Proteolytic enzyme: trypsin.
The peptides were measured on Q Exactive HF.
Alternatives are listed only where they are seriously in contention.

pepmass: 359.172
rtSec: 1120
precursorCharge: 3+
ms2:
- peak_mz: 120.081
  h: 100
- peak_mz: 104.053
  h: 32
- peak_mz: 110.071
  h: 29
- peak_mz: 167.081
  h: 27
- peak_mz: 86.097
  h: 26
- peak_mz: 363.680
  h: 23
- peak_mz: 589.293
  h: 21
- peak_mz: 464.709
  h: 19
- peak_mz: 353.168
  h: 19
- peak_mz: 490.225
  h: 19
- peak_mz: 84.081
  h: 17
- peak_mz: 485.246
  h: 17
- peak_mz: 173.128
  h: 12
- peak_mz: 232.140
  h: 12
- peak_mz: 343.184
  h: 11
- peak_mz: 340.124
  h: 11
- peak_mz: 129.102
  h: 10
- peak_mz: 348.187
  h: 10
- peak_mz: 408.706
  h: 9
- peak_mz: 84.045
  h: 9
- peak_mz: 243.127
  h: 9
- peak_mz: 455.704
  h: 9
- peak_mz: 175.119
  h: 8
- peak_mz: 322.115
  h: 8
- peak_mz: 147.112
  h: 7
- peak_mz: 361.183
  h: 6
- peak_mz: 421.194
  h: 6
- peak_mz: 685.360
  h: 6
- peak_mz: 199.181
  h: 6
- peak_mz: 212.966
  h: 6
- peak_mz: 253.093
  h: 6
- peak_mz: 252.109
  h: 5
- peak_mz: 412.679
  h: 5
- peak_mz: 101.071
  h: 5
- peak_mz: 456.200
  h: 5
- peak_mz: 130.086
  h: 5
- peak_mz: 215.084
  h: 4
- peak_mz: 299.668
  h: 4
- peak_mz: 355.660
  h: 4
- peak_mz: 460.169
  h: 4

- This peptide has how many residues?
  The peptide has 9 residues.

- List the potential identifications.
  QMMSIHNSK
Match confidence: 99%
Next best: nothing close

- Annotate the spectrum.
  84.045: Q-NH3 immonium, 84.081: K-NH3 immonium, 86.097: L/I immonium, 101.071: a1, 104.053: M immonium, 110.071: H immonium, 129.102: y1-H2O, 130.086: y1-NH3, 147.112: y1, 243.127: y4++, 299.668: y5++, 343.184: y6++, 348.187: y3, 353.168: precursor-H2O+++, 355.660: b6-H2O++, 408.706: y7++, 412.679: b7-H2O++, 456.200: b8-H2O++, 460.169: b4-H2O, 485.246: y4, 685.360: y6

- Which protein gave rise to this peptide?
  ATP synthase F(0) complex subunit a (MT-ATP6, P00847), residues 56 to 64 (not unique: other genes encoding it, 1).

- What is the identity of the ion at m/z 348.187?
  At m/z 348.187: y3, corresponding to the last 3 residues (NSK), charge 1+.

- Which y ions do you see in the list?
  y1, y3, y4, y5, y6 and y7.

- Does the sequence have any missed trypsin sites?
  No, none.